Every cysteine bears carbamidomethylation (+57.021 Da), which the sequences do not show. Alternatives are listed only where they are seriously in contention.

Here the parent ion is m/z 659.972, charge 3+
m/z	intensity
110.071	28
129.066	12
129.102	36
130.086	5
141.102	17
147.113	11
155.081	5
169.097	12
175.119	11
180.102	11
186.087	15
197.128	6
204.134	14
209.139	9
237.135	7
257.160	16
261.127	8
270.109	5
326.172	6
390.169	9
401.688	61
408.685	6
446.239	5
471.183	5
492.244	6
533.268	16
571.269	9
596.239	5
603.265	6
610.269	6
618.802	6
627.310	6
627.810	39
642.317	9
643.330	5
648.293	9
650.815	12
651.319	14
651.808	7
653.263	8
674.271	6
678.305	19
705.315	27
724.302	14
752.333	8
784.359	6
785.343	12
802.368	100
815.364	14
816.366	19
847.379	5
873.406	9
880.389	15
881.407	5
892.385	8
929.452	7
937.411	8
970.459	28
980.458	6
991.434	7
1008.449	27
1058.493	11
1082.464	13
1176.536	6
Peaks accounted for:
  147.113 y(1)
  204.134 y(2)
  446.239 y(4)
  533.268 y(5)
  648.293 y(6)
  705.315 y(7)
  802.368 y(8)
  401.688 y(8)^2+
  873.406 y(9)
  970.459 y(10)
  847.379 y(17)^2+
  129.066 b(2)
  186.087 b(3)
  752.333 b(8)
  880.389 b(9)
  937.411 b(10)
  1008.449 b(11)
  1176.536 b(13)
  129.102 y(1)-H2O
  130.086 y(1)-NH3
  784.359 y(8)-H2O
  785.343 y(8)-NH3
  980.458 a(11)
  141.102 internal-AP-CO
  155.081 internal-PG
  169.097 internal-AP
  270.109 internal-PGD
  471.183 internal-PGDSN
  110.071 H immonium
Call: GAGVNSEHQGAPAPGDSNQGK [confident]
Modified residues: none
Molecular formula: C79H124N28O32
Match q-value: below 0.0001
Protein's organism: Mus musculus
Neutral mass: 1976.894 Da

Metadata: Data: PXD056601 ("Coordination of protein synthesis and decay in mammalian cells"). The sample comes from Mus musculus. The digestion used trypsin. Run on Orbitrap Exploris 480, fragmented with HCD.